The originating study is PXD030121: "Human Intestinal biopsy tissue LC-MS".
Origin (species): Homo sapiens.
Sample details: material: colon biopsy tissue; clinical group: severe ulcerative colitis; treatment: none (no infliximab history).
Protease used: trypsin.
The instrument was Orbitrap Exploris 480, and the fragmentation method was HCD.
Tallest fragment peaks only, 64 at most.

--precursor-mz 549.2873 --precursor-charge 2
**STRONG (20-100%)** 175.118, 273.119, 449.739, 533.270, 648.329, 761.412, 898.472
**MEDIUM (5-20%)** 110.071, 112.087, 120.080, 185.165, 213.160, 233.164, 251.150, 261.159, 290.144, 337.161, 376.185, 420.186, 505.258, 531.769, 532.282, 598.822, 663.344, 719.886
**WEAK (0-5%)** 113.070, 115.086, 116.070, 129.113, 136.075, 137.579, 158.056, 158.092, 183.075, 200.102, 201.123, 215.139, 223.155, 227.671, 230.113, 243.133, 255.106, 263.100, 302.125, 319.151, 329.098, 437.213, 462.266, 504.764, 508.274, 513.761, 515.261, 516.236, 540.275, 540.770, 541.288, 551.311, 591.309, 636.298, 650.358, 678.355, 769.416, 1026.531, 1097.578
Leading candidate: AQHLGESTVR (very strong, 99%)
Molecular formula: C45H76N16O16 | Mass error: -2.3 ppm | Share of listed intensity explained: 58% | Protein match: ATP synthase F(1) complex subunit beta, mitochondrial (ATP5F1B, P06576) | Protein positions: 100-109 | Organism: Homo sapiens | Precursor neutral mass: 1096.560 Da | Order not shown by the fragments: S7-V9
Identified fragments:
imm. H: 110.071
imm. R-NH3: 112.087
imm. R: 129.113
y1-NH3: 158.092
y1: 175.118
b2-NH3: 183.075
b2: 200.102
internal-TV: 201.123
internal-HL-CO: 223.155
internal-HL: 251.150
b3-H2O: 319.151
b3: 337.161
internal-HLGE: 437.213
y8 2+: 449.739
y4: 462.266
y9-H2O 2+: 504.764
y9-NH3 2+: 505.258
prec-NH3 2+: 540.770
y5: 591.309
y6: 648.329
y7: 761.412
y8: 898.472
y9: 1026.531